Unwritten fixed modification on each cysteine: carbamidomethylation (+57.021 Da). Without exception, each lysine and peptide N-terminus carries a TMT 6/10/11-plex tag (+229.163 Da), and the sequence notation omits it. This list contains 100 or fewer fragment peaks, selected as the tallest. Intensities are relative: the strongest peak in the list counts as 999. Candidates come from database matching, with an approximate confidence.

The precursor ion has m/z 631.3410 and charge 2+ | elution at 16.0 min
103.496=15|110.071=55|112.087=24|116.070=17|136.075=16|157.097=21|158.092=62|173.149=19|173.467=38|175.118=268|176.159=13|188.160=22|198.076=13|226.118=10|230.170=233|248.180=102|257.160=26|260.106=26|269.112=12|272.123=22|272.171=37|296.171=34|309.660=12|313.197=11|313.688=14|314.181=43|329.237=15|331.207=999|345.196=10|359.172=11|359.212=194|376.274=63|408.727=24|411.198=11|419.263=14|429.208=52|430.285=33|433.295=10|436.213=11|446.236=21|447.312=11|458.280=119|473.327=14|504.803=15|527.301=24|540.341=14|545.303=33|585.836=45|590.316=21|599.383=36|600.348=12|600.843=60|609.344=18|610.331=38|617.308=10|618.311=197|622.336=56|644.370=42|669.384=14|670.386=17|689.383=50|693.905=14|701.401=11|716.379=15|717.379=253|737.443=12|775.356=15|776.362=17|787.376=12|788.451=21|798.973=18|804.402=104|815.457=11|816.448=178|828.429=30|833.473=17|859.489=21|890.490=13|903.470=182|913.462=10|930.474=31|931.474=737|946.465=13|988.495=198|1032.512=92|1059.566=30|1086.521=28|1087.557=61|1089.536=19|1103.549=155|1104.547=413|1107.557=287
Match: EVCVVDGVR, almost certain
Modifications: only the fixed ones; Elemental formula: C50[13C]4H93N14[15N]O17S; Precursor error: -2.0 ppm; Organism: Chaetomium thermophilum; Neutral mass: 1260.667 Da; Order not fixed by the main ion series: none
What each peak is:
- 112.09: imm(R-NH3)
- 157.10: int GV
- 158.09: y1-NH3
- 175.12: y1
- 230.17: tag ion
- 257.16: y2-NH3
- 260.11: int VC
- 272.12: int VDG
- 313.20: y3-H2O
- 314.18: y3-NH3
- 331.21: y3
- 359.17: int VCV
- 359.21: b1
- 429.21: y4-NH3
- 430.29: a2
- 446.24: y4
- 458.28: b2
- 545.30: y5
- 590.32: a3
- 618.31: b3
- 622.34: precursor-H2O++
- 644.37: y6
- 689.38: a4
- 717.38: b4
- 787.38: y7-NH3
- 788.45: a5
- 804.40: y7
- 816.45: b5
- 903.47: y8
- 913.46: b6-H2O
- 931.47: b6
- 988.50: b7
- 1059.57: a8
- 1087.56: b8

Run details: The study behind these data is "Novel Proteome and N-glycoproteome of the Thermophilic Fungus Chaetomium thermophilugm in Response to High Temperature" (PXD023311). The sample was prepared from Thermochaetoides thermophila. Sample conditions: strain: CGMCC 3.17990; material: mycelium; medium: CCM medium; time: 3 days growth; temperature: 30, 50 and 55 °C mixed in one TMT set; fraction: 9. The protein sample was treated with trypsin for digestion. The fragmentation method was HCD, and the measurements were made on Q Exactive Plus.